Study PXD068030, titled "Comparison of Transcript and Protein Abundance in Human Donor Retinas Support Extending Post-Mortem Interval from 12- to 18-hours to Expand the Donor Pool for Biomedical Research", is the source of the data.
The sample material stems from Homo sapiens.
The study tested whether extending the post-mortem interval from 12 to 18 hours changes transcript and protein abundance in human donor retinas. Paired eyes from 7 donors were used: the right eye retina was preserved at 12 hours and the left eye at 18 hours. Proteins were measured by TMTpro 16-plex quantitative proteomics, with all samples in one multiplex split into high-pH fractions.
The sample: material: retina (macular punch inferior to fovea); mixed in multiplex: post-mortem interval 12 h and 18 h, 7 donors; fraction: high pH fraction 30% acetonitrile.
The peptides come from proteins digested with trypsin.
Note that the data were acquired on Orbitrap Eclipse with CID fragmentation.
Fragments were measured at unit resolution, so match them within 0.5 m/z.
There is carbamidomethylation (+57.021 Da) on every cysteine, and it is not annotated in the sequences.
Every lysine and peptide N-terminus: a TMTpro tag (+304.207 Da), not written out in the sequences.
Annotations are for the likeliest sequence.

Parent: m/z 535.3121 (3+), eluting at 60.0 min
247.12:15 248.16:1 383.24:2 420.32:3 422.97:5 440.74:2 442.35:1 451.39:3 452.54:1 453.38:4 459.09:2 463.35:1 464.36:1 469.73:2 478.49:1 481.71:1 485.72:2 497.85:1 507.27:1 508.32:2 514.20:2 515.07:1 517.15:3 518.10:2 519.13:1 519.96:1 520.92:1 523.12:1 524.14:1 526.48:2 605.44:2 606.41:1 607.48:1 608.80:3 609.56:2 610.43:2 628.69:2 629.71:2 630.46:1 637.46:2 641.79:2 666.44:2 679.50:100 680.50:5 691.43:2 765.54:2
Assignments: 247.12: y(2); 420.32: y(4)++; 666.44: b(3); 679.50: y(3) or b(6)++
Interpretation: YVVVCKPM
Match confidence: 98%
Mods: only the fixed ones | Formula: C61[13C]14H124N12[15N]4O17S2 | Monoisotopic mass: 1602.9123 Da | Intensity explained: 61% | Bond coverage: 3 of 7 | Source protein: Rhodopsin (RHO, P08100) | Location: 136-143 | Taxon: Homo sapiens | Neutral mass: 1602.914 Da